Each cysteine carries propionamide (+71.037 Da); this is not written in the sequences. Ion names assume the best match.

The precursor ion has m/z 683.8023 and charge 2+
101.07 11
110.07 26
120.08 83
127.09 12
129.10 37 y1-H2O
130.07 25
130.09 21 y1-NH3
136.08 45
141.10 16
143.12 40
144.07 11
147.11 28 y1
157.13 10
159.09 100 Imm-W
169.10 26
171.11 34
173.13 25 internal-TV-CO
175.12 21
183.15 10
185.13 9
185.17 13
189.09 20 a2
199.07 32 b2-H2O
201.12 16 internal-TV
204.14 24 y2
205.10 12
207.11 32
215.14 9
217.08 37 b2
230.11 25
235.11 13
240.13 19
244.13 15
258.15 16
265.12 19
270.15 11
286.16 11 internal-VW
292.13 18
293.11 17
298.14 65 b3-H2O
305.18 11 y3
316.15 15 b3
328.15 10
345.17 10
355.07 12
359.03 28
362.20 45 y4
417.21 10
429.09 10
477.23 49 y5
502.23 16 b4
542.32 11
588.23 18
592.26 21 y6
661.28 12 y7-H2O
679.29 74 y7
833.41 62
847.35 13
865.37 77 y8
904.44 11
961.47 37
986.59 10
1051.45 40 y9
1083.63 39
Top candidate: DTVWWSDN(+0.98)GTGK
Conf.: confident
Next best: none found
Molecular formula: C60H83N15O22
Mass error: +4.6 ppm
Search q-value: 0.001
Order not shown by the fragments: D1-T2

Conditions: Protein digestion was performed with trypsin. Recorded on Q Exactive.